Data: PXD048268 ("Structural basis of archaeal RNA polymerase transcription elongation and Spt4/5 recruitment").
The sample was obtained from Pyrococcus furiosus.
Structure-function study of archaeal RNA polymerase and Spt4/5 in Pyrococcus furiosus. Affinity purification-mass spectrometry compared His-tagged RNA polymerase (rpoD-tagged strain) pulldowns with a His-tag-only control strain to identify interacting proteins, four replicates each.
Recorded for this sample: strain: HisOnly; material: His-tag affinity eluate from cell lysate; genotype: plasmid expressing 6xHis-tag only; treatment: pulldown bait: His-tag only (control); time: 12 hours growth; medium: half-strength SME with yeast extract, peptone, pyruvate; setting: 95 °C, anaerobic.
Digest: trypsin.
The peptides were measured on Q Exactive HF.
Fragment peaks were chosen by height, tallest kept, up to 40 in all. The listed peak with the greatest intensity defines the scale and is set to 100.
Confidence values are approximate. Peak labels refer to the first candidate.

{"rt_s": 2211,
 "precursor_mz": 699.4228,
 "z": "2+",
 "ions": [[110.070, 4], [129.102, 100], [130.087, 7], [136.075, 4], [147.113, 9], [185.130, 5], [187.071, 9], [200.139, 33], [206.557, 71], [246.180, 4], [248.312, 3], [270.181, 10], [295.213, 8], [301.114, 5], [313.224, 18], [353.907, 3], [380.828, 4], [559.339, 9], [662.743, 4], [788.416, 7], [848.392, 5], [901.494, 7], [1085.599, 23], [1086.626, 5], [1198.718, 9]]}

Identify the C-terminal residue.
That is lysine (K).

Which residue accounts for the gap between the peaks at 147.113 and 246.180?
The observed gap, 99.067, agrees with the residue mass of valine (V), 99.068.

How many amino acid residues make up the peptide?
Residues: 13.

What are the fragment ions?
129.102: y1-H2O
130.087: y1-NH3
147.113: y1
200.139: b2
246.180: y2
295.213: b3-H2O
301.114: int. NDA
313.224: b3
559.339: y5
788.416: y7
901.494: y8
1085.599: y10
1198.718: y11

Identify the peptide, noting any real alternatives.
AKIALINDALEVK (99%)

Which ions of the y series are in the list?
y1, y2, y5, y7, y8, y10 and y11.